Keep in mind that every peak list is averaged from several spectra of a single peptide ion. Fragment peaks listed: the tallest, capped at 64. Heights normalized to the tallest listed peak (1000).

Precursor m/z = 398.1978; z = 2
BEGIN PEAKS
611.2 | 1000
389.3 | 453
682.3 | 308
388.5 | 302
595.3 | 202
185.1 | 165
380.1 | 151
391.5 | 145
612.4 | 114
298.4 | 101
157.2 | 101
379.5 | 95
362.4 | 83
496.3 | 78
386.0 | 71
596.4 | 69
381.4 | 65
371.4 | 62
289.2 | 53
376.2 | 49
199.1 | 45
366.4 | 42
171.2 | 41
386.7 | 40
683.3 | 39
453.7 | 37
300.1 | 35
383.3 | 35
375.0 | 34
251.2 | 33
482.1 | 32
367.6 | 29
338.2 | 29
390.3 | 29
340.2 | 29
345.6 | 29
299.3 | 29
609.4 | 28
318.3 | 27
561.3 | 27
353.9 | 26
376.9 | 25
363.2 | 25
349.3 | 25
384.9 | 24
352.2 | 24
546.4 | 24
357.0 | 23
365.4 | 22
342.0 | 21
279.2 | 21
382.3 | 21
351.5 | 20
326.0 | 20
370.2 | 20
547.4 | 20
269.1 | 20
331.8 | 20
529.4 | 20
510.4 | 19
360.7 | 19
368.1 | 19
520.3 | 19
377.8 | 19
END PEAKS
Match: IADGYEK
Confidence: highly likely
Modified residues: none | Chemical formula: C35H54N8O13 | Monoisotopic mass: 794.3810 Da | Bond coverage: 3 of 6 | Protein: T-complex protein 1 subunit epsilon (cct5, Q9UTM4) | Protein's organism: Schizosaccharomyces pombe
Ion assignments: a2 (157.2), b2 (185.1), b3 (300.1), precursor-H2O^2 (389.3), y4 (496.3), y5 (611.2), y6 (682.3), y6 M+1 (683.3)

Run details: The material is from Schizosaccharomyces pombe. The technique used to fragment the peptides was CID. Fragment masses are of low resolution, good to about 0.5 m/z.